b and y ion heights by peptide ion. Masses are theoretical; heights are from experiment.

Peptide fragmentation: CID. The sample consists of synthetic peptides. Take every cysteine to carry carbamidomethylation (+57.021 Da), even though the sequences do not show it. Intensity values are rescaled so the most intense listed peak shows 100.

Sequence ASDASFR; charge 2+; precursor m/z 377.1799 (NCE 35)
595.283;100[y5] 409.219;35[y3]
480.257;31[y4] 159.076;29[b2]
345.140;27[b4] 341.661;15[y6²⁺]
274.103;12[b3] 175.119;10[y1]
298.145;10[y5²⁺] 322.187;9[y2]
682.315;8[y6] 432.173;4[b5]
579.241;3[b6]

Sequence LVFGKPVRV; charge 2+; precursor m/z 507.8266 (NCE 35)
401.750;100[y7²⁺] 470.309;38[y4]
802.493;24[y7] 655.425;17[y6]
451.285;9[y8²⁺] 213.160;8[b2]
449.287;4[b8²⁺] 598.404;4[y5]
545.345;2[b5] 360.228;2[b3]
299.705;2[y5²⁺] 417.250;2[b4]
328.216;1[y6²⁺] 274.187;1[y2]
371.237;1[b7²⁺] 741.466;1[b7]
373.256;1[y3] 901.562;1[y8]
642.397;1[b6] 273.176;1[b5²⁺]

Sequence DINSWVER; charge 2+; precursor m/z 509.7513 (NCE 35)
790.384;100[y6] 229.118;29[b2]
676.341;27[y5] 403.230;26[y3]
589.309;19[y4] 395.696;13[y6²⁺]
304.162;13[y2] 430.193;12[b4]
343.161;11[b3] 844.384;8[b7]
715.341;8[b6] 616.273;8[b5]
175.119;5[y1] 452.238;3[y7²⁺]
295.158;1[y4²⁺] 338.674;1[y5²⁺]
903.468;1[y7]

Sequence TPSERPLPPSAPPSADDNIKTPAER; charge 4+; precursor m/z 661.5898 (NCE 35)
504.255;100[y14³⁺] 755.878;79[y14²⁺]
815.750;34[y23³⁺] 883.439;34[y17²⁺]
707.352;32[y13²⁺] 707.870;32[b14²⁺]
567.301;29[b11²⁺] 615.828;24[b12²⁺]
781.420;23[b7] 757.053;18[b22³⁺]
1133.595;16[b11] 439.740;13[b8²⁺]
834.913;9[y16²⁺] 791.397;9[y15²⁺]
471.904;6[y13³⁺] 472.251;6[y4]
531.783;6[b10²⁺] 573.299;4[y5]
391.214;4[b7²⁺] 522.278;4[y9²⁺]
743.726;4[y21³⁺] 589.295;4[y17³⁺]
488.267;3[b9²⁺] 527.934;3[y15³⁺]
786.740;3[y22³⁺] 931.966;3[y18²⁺]
701.394;2[y6] 668.336;2[b6]
800.902;2[b16²⁺] 1062.558;2[b10]
199.108;2[b2] 878.473;1[b8]
571.283;1[b5] 823.747;1[b24³⁺]
915.437;1[b18²⁺] 971.979;1[b19²⁺]
691.692;1[y20³⁺] 579.791;1[y10²⁺]
928.521;1[y8] 858.415;1[b17²⁺]
287.153;1[y5²⁺] 415.182;1[b4]
351.201;1[y6²⁺] 814.478;1[y7]
310.179;1[y8³⁺] 375.199;1[y3]
286.140;1[b3] 286.145;1[b5²⁺]
1043.548;1[y9] 386.863;1[y10³⁺]
724.703;1[b21³⁺] 691.020;1[b20³⁺]
334.672;1[b6²⁺] 975.526;1[b9]
272.164;1[y7³⁺] 304.162;1[y2]
236.629;1[y4²⁺] 1158.575;1[y10]
1229.612;1[y11] 1316.644;1[y12]
1413.697;1[y13] 234.470;1[y6³⁺]
1086.550;1[b21²⁺] 988.508;1[y19²⁺]
1170.595;1[b23²⁺] 1179.606;1[y22²⁺]

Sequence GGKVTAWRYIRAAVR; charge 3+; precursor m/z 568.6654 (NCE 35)
765.439;100[b14²⁺] 681.891;65[y11²⁺]
731.425;42[y12²⁺] 342.214;39[b4]
715.904;39[b13²⁺] 424.759;23[y7²⁺]
416.262;22[y4] 644.867;16[b11²⁺]
175.119;15[y1] 343.227;13[y6²⁺]
243.145;11[b3] 631.367;11[y10²⁺]
700.378;11[b7] 443.261;9[b5]
595.849;8[y9²⁺] 514.298;8[b6]
680.386;7[b12²⁺] 510.275;6[b9²⁺]
502.809;4[y8²⁺] 795.473;4[y13²⁺]
856.479;4[b8] 428.743;4[b8²⁺]
345.224;3[y3] 286.685;3[y5²⁺]
274.187;3[y2] 685.447;3[y6]
848.510;2[y7] 1019.542;2[b9]
1132.626;2[b10] 1190.691;1[y9]
1288.727;1[b11] 350.692;1[b7²⁺]
572.363;1[y5] 1004.611;1[y8]
173.116;1[y3²⁺] 1430.802;1[b13]
222.134;1[b5²⁺] 1261.728;1[y10]
566.817;1[b10²⁺]

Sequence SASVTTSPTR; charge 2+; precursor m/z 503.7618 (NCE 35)
662.347;100[y6] 561.299;49[y5]
460.246;45[y9²⁺] 460.251;45[y4]
424.727;35[y8²⁺] 446.225;29[b5]
373.219;23[y3] 848.447;22[y8]
345.177;16[b4] 547.272;15[b6]
761.415;13[y7] 634.304;11[b7]
246.108;10[b3] 175.119;9[y1]
159.076;6[b2] 381.211;6[y7²⁺]
331.677;3[y6²⁺] 832.405;3[b9]
276.167;2[y2] 281.153;2[y5²⁺]
731.357;1[b8]

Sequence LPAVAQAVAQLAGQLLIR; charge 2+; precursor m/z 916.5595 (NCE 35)
699.451;100[y6] 1082.668;79[y10]
770.488;68[y7] 1011.631;50[y9]
1133.668;48[b12] 1181.736;46[y11]
883.572;39[y8] 1062.631;37[b11]
514.371;33[y4] 750.451;30[b8]
1658.000;29[b17] 949.547;28[b10]
1318.748;25[b14] 1252.774;24[y12]
821.488;22[b9] 1544.916;22[b16]
1451.869;22[y14] 1431.832;19[b15]
642.430;19[y5] 651.382;19[b7]
1380.832;18[y13] 401.287;17[y3]
860.017;15[y17²⁺] 580.345;11[b6]
288.203;11[y2] 1190.689;9[b13]
452.287;7[b5] 381.250;5[b4]
811.491;3[y16²⁺] 1550.938;2[y15]
1621.975;2[y16] 726.438;1[y14²⁺]
591.372;1[y11²⁺] 506.319;1[y9²⁺]
282.181;1[b3]

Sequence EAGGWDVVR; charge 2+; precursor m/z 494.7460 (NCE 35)
488.283;100[y4] 274.187;57[y2]
175.119;33[y1] 373.256;27[y3]
394.706;23[y7²⁺] 674.362;22[y5]
788.405;17[y7] 337.685;5[y5²⁺]
731.383;4[y6] 366.195;3[y6²⁺]
201.087;3[b2] 814.373;3[b8]
430.225;2[y8²⁺] 715.305;2[b7]
616.236;1[b6] 315.130;1[b4]
501.209;1[b5] 258.108;1[b3]
859.442;1[y8]

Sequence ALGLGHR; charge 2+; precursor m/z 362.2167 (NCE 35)
539.305;100[y5] 270.156;51[y5²⁺]
326.698;37[y6²⁺] 369.199;34[y3]
185.128;21[b2] 242.150;11[b3]
482.283;8[y4] 355.234;6[b4]
175.119;6[y1] 312.178;5[y2]
549.314;5[b6] 412.255;1[b5]
652.389;1[y6] 275.161;1[b6²⁺]

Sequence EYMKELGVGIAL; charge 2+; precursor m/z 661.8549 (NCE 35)
596.308;100[b11²⁺] 560.789;26[b10²⁺]
950.465;24[b8] 529.334;22[y6]
794.375;18[b6] 1120.571;17[b10]
373.245;14[y4] 642.419;10[y7]
203.139;10[y2] 552.249;6[b4]
472.313;6[y5] 1007.487;5[b9]
504.247;5[b9²⁺] 1191.608;5[b11]
1030.597;5[y10] 899.556;4[y9]
851.397;4[b7] 771.461;3[y8]
450.282;3[y9²⁺] 515.802;3[y10²⁺]
424.154;2[b3] 293.113;2[b2]
316.223;2[y3] 426.202;1[b7²⁺]
475.736;1[b8²⁺] 1193.660;1[y11]

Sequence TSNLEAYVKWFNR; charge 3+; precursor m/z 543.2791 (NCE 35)
720.375;100[y11²⁺] 663.354;23[y10²⁺]
763.891;15[y12²⁺] 606.812;14[y9²⁺]
622.310;7[y4] 189.087;6[b2]
506.772;3[y7²⁺] 375.706;3[y5²⁺]
416.214;2[b4] 303.130;2[b3]
436.230;2[y3] 750.405;2[y5]
425.240;1[y6²⁺] 878.425;1[b8]
311.658;1[y4²⁺] 616.294;1[b6]
849.473;1[y6] 289.162;1[y2]
503.764;1[b9²⁺] 779.357;1[b7]
1083.573;1[y8] 596.803;1[b10²⁺]
727.359;1[b12²⁺] 175.119;1[y1]
1006.520;1[b9] 542.290;1[y8²⁺]
1212.616;1[y9] 1012.536;1[y7]
670.338;1[b11²⁺] 218.619;1[y3²⁺]

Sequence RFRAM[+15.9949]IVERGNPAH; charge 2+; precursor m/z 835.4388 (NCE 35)
757.388;100[y13²⁺] 757.904;100[b13²⁺]
651.332;55[y6] 673.859;33[b11²⁺]
1019.545;25[b8] 495.231;20[y5]
791.435;16[b6] 683.854;15[y12²⁺]
1175.647;12[b9] 1210.600;11[y11]
324.167;8[y3] 616.838;8[b10²⁺]
1513.769;6[y13] 438.210;5[y4]
992.527;4[y9] 460.278;4[b3]
588.327;3[b9²⁺] 1514.801;3[b13]
531.315;2[b4] 1366.701;2[y12]
1232.668;2[b10] 304.177;2[b2]
445.755;1[b7²⁺] 678.350;1[b5]
879.443;1[y8] 1139.563;1[y10]
570.285;1[y10²⁺]

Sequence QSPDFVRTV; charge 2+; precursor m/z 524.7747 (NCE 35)
417.229;100[y7²⁺] 474.303;66[y4]
375.235;62[y3] 833.452;56[y7]
621.372;16[y5] 216.098;15[b2]
466.235;12[b8²⁺] 219.134;8[y2]
736.399;4[y6] 428.178;4[b4]
674.314;3[b6] 575.246;2[b5]
460.745;2[y8²⁺] 830.416;1[b7]
931.463;1[b8] 920.484;1[y8]
415.711;1[b7²⁺]